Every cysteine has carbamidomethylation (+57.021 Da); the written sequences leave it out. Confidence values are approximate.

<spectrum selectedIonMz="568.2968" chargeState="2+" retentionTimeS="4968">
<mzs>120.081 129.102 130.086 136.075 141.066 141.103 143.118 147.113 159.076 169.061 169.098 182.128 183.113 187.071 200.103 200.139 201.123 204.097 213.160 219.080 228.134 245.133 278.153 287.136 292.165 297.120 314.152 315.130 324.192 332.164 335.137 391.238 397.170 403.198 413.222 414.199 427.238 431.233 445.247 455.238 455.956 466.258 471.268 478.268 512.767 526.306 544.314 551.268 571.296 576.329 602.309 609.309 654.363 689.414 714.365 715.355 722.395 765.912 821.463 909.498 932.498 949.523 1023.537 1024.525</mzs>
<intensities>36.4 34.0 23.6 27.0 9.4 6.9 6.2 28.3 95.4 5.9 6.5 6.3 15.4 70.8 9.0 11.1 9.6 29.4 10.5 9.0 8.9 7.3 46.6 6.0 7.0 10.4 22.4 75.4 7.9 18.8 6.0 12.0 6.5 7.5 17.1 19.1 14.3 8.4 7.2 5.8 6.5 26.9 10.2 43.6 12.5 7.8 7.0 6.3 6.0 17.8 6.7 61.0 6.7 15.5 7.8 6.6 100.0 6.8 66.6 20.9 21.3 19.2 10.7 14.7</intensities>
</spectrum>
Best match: DAQVIMSIMK
Confidence: 99%
PTMs: none
Calculated monoisotopic mass: 1134.5777 Da
Mass error: +1.2 ppm
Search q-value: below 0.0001
Protein: Transcription initiation factor TFIID subunit 9 (LOC113503672, A0A7E5WMD9)
Location: 19-28
Measured neutral mass: 1134.579 Da
Residues whose order the peaks leave open: D1-A2
Matched peaks: {"y1-H2O+": 129.102, "y1-NH3+": 130.086, "y1+": 147.113, "a2+": 159.076, "b2-H2O+": 169.061, "int. SI-H2O": 183.113, "b2+": 187.071, "int. AQ": 200.103, "int. QV-CO": 200.139, "int. SI": 201.123, "int. VI": 213.160, "int. MS": 219.080, "int. QV": 228.134, "int. IM": 245.133, "y2+": 278.153, "a3+": 287.136, "b3-H2O+": 297.120, "int. IMS-H2O": 314.152, "b3+": 315.130, "int. IMS": 332.164, "y3+": 391.238, "b4-NH3+": 397.170, "b4+": 414.199, "int. VIMS": 431.233, "int. IMSI": 445.247, "y8-H2O++": 466.258, "y4+": 478.268, "y5+": 609.309, "y6+": 722.395, "y7+": 821.463, "y8-NH3+": 932.498, "y8+": 949.523}

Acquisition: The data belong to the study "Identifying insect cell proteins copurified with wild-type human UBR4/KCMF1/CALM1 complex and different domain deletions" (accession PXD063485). In terms of species, the sample is from Trichoplusia ni. Sample conditions: strain: High Five cells; material: purified recombinant human UBR4/KCMF1/CALM1 complex with copurified insect proteins; extract: HisTrap affinity and size-exclusion purification. The digest was prepared with trypsin. Run on Orbitrap Exploris 480, fragmented with HCD.